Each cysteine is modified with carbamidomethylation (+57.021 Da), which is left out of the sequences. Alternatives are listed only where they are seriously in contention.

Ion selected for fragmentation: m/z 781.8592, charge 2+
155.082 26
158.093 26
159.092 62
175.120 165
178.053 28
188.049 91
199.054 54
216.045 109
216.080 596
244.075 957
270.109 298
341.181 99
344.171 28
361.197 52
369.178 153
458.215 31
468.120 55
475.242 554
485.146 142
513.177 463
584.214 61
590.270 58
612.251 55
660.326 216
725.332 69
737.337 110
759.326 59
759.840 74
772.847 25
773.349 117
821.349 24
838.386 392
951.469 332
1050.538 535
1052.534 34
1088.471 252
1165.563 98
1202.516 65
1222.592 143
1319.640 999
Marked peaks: nothing assigned
Best candidate: no reliable match
Precursor neutral mass: 1561.704 Da

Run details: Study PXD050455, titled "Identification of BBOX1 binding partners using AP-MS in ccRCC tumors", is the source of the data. Organism: Homo sapiens. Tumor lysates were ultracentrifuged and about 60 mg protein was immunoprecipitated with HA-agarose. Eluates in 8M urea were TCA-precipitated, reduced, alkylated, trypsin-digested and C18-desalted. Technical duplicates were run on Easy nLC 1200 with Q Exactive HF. Sample conditions: material: cell-derived xenograft tumor; extract: HA-agarose immunoprecipitate, tryptic digest. Protein cleavage by trypsin. Run on Q Exactive HF, fragmented with HCD.